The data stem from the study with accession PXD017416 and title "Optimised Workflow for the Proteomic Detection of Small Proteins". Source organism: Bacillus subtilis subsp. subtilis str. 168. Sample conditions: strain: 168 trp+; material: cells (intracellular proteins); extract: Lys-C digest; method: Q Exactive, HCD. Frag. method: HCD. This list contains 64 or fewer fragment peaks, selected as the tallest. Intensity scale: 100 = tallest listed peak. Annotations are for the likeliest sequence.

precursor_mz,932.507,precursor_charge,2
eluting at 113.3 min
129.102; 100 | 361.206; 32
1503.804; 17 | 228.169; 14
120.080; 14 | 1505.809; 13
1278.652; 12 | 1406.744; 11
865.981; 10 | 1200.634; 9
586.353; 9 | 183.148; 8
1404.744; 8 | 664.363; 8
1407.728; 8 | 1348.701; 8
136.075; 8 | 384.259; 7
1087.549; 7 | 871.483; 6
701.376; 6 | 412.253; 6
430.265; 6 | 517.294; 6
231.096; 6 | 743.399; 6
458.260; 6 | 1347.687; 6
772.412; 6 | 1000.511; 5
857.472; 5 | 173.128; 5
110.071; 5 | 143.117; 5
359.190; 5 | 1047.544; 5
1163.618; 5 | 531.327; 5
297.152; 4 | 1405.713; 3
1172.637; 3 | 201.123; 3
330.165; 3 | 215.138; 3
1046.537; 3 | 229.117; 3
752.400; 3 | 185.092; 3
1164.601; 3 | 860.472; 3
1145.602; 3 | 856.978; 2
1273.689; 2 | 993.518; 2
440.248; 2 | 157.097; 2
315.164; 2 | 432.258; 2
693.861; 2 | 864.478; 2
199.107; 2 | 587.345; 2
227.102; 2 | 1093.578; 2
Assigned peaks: 120.080 imm(F), 129.102 y1-H2O, 231.096 b2, 315.164 internal KDA, 330.165 b3, 361.206 y3, 384.259 internal GVKV, 430.265 a4, 432.258 internal FGVK, 440.248 b4-H2O, 458.260 b4, 743.399 b7, 752.400 b14++, 1406.744 y13, 1503.804 b14
Sequence: TEVKDAVESIFGVKVDK (90%)
Modified residues: none | Elemental formula: C83H138N20O28 | Monoisotopic mass: 1862.9989 Da | Backbone bonds with an ion: 5 of 16 | Neutral mass: 1862.999 Da | Residues the ladder does not order: T1-E2, D5-V7, E8-K14, V15-K17